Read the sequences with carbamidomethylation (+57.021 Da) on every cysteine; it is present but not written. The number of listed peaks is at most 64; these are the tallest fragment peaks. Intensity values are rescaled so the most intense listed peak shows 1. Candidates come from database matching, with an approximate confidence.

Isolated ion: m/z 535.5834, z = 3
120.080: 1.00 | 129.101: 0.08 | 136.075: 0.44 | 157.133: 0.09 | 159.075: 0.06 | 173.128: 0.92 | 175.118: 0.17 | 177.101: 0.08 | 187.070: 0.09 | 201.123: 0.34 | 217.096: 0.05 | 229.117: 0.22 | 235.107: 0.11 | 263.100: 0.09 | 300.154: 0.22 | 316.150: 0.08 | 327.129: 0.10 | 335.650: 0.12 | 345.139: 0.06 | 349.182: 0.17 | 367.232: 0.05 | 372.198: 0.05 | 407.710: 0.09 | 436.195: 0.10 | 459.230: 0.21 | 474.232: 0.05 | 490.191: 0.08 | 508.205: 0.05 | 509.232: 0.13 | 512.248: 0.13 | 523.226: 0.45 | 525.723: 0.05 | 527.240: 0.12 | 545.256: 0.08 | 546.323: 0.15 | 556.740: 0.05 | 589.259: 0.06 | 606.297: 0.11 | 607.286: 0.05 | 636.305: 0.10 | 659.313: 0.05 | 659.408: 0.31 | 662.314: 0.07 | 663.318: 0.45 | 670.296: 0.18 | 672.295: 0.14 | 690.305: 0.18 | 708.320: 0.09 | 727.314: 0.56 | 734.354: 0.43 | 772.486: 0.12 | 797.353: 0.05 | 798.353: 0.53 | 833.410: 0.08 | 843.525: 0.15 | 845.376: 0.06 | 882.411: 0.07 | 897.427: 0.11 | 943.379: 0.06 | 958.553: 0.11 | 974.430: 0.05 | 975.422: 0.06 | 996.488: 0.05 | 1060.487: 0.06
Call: SIDAGTYVAGFSNM(ox)R (confidence 99%)
PTMs: oxidation on M14
Molecular formula: C68H105N19O24S
Mass error: -1.0 ppm
Share of listed intensity explained: 72%
Bonds covered: 10 of 14
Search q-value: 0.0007
Neutral mass: 1603.728 Da
Order not shown by the fragments: S1-I2, A4-T6, N13-M14
Peaks accounted for: 175.12 is y1 +R, 436.20 is y3 +NM(ox), 523.23 is y4 +S, 670.30 is y5 +F, 335.65 is y5++, 727.31 is y6 +G, 798.35 is y7 +A, 897.43 is y8 +V, 1060.49 is y9 +Y, 201.12 is b2 +SI, 316.15 is b3 +D, 545.26 is b6 +AGT, 708.32 is b7 +Y, 372.20 is y3-CH4SO, 459.23 is y4-CH4SO, 606.30 is y5-CH4SO, 663.32 is y6-CH4SO, 734.35 is y7-CH4SO, 996.49 is y9-CH4SO, 527.24 is b6-H2O, 690.31 is b7-H2O, 173.13 is a2, 159.08 is int. GT, 187.07 is int. DA, 217.10 is int. FS-H2O, 229.12 is int. ID, 235.11 is int. FS, 300.15 is int. IDA, 345.14 is int. DAGT, 120.08 is Imm-F, 136.08 is Imm-Y

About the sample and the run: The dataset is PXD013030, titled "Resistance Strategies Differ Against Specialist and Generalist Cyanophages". Enzyme: trypsin. MS/MS on Q Exactive, fragmentation by HCD.